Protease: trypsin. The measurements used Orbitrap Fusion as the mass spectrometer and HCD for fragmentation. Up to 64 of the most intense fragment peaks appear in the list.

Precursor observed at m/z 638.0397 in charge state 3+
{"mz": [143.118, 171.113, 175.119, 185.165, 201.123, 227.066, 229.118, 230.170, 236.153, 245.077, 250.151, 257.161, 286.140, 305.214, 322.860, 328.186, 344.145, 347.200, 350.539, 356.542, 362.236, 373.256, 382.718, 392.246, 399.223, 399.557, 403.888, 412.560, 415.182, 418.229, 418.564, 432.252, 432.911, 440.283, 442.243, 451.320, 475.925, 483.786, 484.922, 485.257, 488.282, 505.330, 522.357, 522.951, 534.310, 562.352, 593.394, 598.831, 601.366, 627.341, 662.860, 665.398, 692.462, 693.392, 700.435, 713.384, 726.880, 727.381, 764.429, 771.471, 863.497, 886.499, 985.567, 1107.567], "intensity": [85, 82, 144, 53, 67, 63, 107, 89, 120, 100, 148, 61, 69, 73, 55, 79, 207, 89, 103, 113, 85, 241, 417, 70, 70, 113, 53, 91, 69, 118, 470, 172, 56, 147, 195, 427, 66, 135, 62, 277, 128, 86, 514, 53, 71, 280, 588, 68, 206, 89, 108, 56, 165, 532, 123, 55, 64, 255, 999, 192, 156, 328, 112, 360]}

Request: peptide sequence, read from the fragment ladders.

The precursor is at m/z 638.0397, its charge is 3+, and its neutral mass is 1911.097 Da.

y ions, from the C-terminus, starting at water plus a proton (19.018):
y1 451.320: +432.302 = K(+304.21)
y2 522.357: +71.037 = A
y3 593.394: +71.037 = A
y4 692.462: +99.068 = V
From the final y ion to the full peptide (MH+): 1219.64 = unidentified residues

b series from the N-terminal end, starting value H+ (1.007):
b1 392.246: +391.239 = S with the terminal +304.21
b2 505.330: +113.084 = L/I
b3 562.352: +57.022 = G
b4 693.392: +131.040 = M
b5 764.429: +71.037 = A
b6 863.497: +99.068 = V
b8 1107.567: +244.070 = possibly D + E, or M(+15.99) + P

Given the precursor mass, the b ion at 1107.567 and the y ion at 692.462 break bonds that are 113.08 apart: L/I

So far the sequence reads (tmtpro)-SLGMAV[244.070]LVAAK(tmtpro), with masses in place of the unread parts. Each L may be isoleucine.

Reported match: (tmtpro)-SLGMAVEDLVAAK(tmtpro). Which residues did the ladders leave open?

ED accounts for the 244.070 gap (calc. 244.070).
Calculated mass 1911.100 Da; observed 1911.097 Da.

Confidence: 99%
Peak labels: b5+ 764.429 | y3+ 593.394 | b4+ 693.392 | y2+ 522.357 | y1+ 451.320 | b8+ 1107.567 | b3+ 562.352 | internal-VED 344.145 | y4+ 692.462 | b6+ 863.497 | internal-VE 229.118 | internal-ED 245.077 | b2+ 505.330 | internal-LG-CO 143.118 | internal-LG 171.113 | internal-DLV 328.186 | cleaved tag 305.214 | b1+ 392.246 | internal-DLVA 399.223 | internal-AVED 415.182 | internal-VE-CO 201.123 | internal-ED-H2O 227.066 | a4+ 665.398